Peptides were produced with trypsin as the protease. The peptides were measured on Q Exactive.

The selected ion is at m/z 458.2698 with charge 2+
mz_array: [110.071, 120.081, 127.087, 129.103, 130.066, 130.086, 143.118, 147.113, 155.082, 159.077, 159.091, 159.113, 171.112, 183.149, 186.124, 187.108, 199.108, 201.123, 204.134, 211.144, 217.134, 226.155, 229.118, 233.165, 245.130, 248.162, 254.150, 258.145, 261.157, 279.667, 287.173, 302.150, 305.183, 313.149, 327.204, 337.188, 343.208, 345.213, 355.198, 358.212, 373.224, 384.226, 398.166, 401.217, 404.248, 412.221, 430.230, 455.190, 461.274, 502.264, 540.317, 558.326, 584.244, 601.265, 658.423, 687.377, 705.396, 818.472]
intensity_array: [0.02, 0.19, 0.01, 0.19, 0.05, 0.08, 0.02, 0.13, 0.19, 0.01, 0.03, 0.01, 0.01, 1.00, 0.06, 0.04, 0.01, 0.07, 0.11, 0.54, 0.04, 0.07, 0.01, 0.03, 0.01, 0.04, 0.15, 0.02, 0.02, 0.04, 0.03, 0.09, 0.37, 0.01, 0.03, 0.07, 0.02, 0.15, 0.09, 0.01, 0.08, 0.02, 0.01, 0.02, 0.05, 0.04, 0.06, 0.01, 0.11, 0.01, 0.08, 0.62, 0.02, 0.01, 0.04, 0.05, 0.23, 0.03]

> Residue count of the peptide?
Residues: 9.

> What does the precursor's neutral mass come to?
By the relation M = (m/z − 1.00728) × 2, M is 914.525 Da.

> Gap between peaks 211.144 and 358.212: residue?
That is a gap of 147.068, so it matches phenylalanine (F) (residue mass 147.068).

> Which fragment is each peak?
120.08  F immonium
127.09  internal PG-28
129.10  y1-18
130.09  y1-17
147.11  y1
155.08  internal PG
159.08  internal TG
183.15  a2
186.12  y2-18
187.11  y2-17
201.12  internal VT
204.13  y2
211.14  b2
217.13  internal FP-28
245.13  internal FP
254.15  internal PGV
258.15  internal GVT
279.67  y6^2
287.17  y3-18
302.15  internal FPG
305.18  y3
355.20  internal PGVT
358.21  b3
401.22  internal FPGV
404.25  y4
412.22  internal PGVTG
461.27  y5
540.32  y6-18
558.33  y6
687.38  y7-18
705.40  y7
818.47  y8

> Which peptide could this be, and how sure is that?
PLFPGVTGK
Match confidence: 99%

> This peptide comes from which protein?
Glycine reductase complex proprotein (TPE_0063, S6A2E9, Treponema pedis), residues 76 to 84.

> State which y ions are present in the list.
y1, y2, y3, y4, y5, y6, y7 and y8.